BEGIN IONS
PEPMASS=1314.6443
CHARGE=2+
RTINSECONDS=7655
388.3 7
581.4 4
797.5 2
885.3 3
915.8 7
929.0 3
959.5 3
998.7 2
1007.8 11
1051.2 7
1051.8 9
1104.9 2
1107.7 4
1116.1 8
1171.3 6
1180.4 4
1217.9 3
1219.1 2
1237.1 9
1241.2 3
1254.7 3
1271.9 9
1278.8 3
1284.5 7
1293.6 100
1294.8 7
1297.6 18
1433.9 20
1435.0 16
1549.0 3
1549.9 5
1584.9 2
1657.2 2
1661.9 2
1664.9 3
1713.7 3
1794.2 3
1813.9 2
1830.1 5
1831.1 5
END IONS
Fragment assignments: 388.3 (y4), 1104.9 (y10), 1217.9 (y11), 1433.9 (y13), 1549.0 (y14), 1661.9 (y15), 1830.1 (y17), 915.8 (y17(2+)), 959.5 (y18(2+)), 1007.8 (y19(2+)), 1051.2 (y20(2+)), 1180.4 (y22(2+)), 1237.1 (y23(2+)), 998.7 (y19-18(2+)), 1171.3 (y22-18(2+)), 1254.7 (a12), 1435.0 (y13 isotope), 1831.1 (y17 isotope)
Leading candidate: (carb)-LLEESPSPALDSEIREQMGDAAVK
Match confidence: very likely
Modifications: carbamylation on the N-terminus; Formula: C110H182N30O42S; Monoisotopic mass: 2627.2749 Da; Mass error: -0.3 ppm; Matched intensity: 36%; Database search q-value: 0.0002; From protein: Biotin carboxylase 1 (accC1, P49787); Neutral mass: 2627.274 Da

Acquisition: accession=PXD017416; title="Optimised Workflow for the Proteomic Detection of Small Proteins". The sample was prepared from Bacillus subtilis subsp. subtilis str. 168. Recorded for this sample: strain: 168 trp+; material: cells; extract: Lys-C digest; method: LTQ Orbitrap Elite, CID. Fragmented using CID. Low-resolution MS/MS; allow 0.5 m/z on fragment masses.